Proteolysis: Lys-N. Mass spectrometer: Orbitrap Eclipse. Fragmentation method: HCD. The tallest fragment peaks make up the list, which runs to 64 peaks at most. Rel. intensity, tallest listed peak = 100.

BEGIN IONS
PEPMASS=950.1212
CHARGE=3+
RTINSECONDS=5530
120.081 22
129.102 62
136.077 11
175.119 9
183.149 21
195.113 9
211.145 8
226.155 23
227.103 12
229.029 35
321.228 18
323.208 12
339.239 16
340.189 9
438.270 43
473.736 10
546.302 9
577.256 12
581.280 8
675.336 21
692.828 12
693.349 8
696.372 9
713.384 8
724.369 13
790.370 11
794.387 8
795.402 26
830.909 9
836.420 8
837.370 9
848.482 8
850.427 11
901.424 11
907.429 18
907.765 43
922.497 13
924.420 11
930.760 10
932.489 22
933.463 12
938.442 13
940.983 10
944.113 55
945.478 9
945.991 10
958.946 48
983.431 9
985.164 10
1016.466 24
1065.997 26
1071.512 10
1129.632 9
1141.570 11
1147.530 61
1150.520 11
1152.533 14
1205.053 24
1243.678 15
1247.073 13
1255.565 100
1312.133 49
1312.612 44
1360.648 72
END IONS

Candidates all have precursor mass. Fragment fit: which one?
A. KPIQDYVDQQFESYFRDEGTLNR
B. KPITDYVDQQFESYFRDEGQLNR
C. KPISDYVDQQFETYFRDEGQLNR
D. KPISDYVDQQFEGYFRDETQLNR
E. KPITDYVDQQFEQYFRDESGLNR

E fits best. Matched fragment ions of the b and y series: 5 for A, 12 for B, 5 for C, 5 for D and 16 for E.

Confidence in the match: almost certain, 99%
Marked peaks:
| m/z | ion |
|---|---|
| 120.081 | imm(F) |
| 136.077 | imm(Y) |
| 175.119 | y1+ |
| 183.149 | int PI-CO |
| 211.145 | int PI |
| 226.155 | b2+ |
| 321.228 | b3-H2O+ |
| 339.239 | b3+ |
| 473.736 | y8++ |
| 546.302 | y5+ |
| 675.336 | y6+ |
| 692.828 | y11++ |
| 790.370 | y7+ |
| 907.429 | y22+++ |
| 907.765 | y22+++ isotope |
| 932.489 | b8+ |
| 944.113 | prec-H2O+++ |
| 958.946 | y15++ |
| 1016.466 | y16++ |
| 1065.997 | y17++ |
| 1147.530 | y18++ |
| 1205.053 | y19++ |
| 1247.073 | y20-NH3++ |
| 1255.565 | y20++ |
| 1360.648 | y22++ |